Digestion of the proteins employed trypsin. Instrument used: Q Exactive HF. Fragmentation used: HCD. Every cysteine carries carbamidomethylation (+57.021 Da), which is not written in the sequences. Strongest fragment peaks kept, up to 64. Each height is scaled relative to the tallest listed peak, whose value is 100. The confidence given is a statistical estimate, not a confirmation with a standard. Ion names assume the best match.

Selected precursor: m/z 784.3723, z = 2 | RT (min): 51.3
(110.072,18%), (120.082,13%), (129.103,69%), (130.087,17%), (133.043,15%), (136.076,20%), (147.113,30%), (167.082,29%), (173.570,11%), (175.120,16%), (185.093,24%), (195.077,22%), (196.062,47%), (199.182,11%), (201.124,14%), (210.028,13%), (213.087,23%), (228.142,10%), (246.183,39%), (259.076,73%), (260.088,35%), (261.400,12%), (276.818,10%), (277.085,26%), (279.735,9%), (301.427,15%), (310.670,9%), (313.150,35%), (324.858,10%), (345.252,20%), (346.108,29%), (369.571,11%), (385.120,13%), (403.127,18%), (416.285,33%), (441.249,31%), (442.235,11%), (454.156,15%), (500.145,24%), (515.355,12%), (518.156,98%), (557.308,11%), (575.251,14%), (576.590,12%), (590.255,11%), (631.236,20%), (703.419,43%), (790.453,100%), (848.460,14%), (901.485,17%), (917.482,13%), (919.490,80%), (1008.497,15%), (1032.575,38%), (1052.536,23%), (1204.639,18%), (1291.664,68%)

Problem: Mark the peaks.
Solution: y1+ 147.113; y2+ 246.183; y3+ 345.252; y4+ 416.285; y5+ 515.355; y7+ 703.419; y8+ 790.453; y9+ 919.490; y10+ 1032.575; y12+ 1204.639; y13+ 1291.664; b2+ 277.085; y1-H2O+ 129.103; y1-NH3+ 130.087; y9-H2O+ 901.485; b2-CH4SO+ 213.087; b2-H2O+ 259.076; b3-H2O+ 346.108; b4-H2O+ 403.127; b5-H2O+ 518.156; b6-H2O+ 631.236; internal SGD 260.088

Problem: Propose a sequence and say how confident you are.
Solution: {"EM(+15.99)SGDLESGMVAVVK": "99%"}

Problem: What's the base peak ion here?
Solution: That peak, m/z 790.453, is y8+: the last 8 residues (SGMVAVVK), charge 1+.